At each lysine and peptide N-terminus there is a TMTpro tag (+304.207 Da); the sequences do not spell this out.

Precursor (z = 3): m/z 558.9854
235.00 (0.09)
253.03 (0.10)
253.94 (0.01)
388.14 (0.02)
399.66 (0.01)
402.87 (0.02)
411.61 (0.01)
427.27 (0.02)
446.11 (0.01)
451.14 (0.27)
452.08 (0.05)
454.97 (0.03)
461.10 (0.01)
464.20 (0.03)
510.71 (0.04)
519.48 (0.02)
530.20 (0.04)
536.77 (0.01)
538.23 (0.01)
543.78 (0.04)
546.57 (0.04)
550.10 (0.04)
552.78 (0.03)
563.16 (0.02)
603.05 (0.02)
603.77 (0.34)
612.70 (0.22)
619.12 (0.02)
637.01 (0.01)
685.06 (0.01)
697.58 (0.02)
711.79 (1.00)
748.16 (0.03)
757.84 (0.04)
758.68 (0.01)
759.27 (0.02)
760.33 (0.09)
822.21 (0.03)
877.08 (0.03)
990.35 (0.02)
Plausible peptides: {"WQEEIKPH": "very strong"}
Molecular formula: C65[13C]14H121N15[15N]4O20; Monoisotopic mass: 1673.9386 Da; Intensity explained: 47%; Bonds covered: 4 of 7; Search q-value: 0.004
Labelled peaks: 235.00 y2-H2O | 253.03 y2 | 464.20 y5++ | 711.79 b6++ | 748.16 b3 | 760.33 b7++ | 877.08 b4

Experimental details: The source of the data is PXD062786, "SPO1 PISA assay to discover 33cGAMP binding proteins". This one is from Bacillus phage SPO1. Sample details: material: phage-infected cell lysate; extract: soluble protein after heat treatment (PISA); multiplexed conditions: buffer control, 3′3′-cGAMP 200 µM, 3′3′-cGG 200 µM; heat gradient 48–58 °C. Digestion was done with trypsin. The instrument was Orbitrap Eclipse, and the fragmentation method was CID. Fragment m/z values are accurate only to about 0.5.